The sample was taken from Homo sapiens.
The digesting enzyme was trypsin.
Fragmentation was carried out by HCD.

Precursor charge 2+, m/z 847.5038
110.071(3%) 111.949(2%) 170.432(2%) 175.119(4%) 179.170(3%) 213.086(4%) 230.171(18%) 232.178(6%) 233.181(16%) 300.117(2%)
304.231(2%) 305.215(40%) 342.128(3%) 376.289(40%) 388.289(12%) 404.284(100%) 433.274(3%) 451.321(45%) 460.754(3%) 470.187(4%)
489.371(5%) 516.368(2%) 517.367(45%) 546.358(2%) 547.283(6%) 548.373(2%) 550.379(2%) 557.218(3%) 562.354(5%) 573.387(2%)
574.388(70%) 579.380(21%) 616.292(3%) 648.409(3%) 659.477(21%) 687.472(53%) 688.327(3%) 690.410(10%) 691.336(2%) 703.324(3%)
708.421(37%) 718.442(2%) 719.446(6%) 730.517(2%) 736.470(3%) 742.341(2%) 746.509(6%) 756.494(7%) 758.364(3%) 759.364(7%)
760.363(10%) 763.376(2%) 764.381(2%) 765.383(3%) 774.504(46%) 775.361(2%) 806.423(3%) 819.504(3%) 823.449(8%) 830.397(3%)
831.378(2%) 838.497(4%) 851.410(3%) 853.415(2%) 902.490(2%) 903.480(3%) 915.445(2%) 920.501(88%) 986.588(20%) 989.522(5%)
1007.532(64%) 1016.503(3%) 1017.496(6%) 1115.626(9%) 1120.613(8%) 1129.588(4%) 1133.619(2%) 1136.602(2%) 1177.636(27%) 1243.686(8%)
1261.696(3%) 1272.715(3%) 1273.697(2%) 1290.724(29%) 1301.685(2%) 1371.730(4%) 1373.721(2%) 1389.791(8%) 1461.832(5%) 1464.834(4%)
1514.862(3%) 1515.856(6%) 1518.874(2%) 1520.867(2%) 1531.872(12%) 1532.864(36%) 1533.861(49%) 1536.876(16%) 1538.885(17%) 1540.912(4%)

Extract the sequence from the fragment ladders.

A neutral mass of 1692.993 Da follows from the precursor at m/z 847.5038 with charge 2+.

y series, C-terminal residue first, counted from water plus a proton (19.018):
y1 451.321: +432.303 = K(+304.21)
y2 579.380: +128.059 = Q
y3 708.421: +129.041 = E
y4 823.449: +115.028 = D
y5 920.501: +97.052 = P
y6 1007.532: +87.031 = S
y7 1120.613: +113.081 = L/I
y8 1177.636: +57.023 = G
y9 1290.724: +113.088 = L/I
Delta mass, final y ion to intact peptide (MH+): 403.28 = V with the terminal +304.21

Here is the b series, read from the N-terminus and starting from a proton (1.007):
b1 404.284: +403.277 = V with the terminal +304.21
b2 517.367: +113.083 = L/I
b3 574.388: +57.021 = G
b4 687.472: +113.084 = L/I
b5 774.504: +87.032 = S
b7 986.588: +212.084 = tentatively D + P, order unknown
b8 1115.626: +129.038 = E
b9 1243.686: +128.060 = Q
The last b ion falls 432.30 short of MH+ minus water, which corresponds to K(+304.21)

The peptide assignment is (tmtpro)-VLGISPDEQK(tmtpro), for which the calculated mass is 1692.991 Da. Telling L from I takes more than these masses.

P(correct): 0.99
Interpreted peaks: 213.086: int. PD, 300.117: int. SPD, 305.215: whole tag, 342.128: int. PDE, 376.289: a1, 404.284: b1, 451.321: y1, 460.754: y5^2, 470.187: int. PDEQ, 489.371: a2, 517.367: b2, 562.354: y2-NH3, 574.388: b3, 579.380: y2, 659.477: a4, 687.472: b4, 690.410: y3-H2O, 708.421: y3, 746.509: a5, 756.494: b5-H2O, 774.504: b5, 806.423: y4-NH3, 823.449: y4, 838.497: p-H2O^2, 902.490: y5-H2O, 903.480: y5-NH3, 920.501: y5, 986.588: b7, 989.522: y6-H2O, 1007.532: y6, 1115.626: b8, 1120.613: y7, 1177.636: y8, 1243.686: b9, 1272.715: y9-H2O, 1273.697: y9-NH3, 1290.724: y9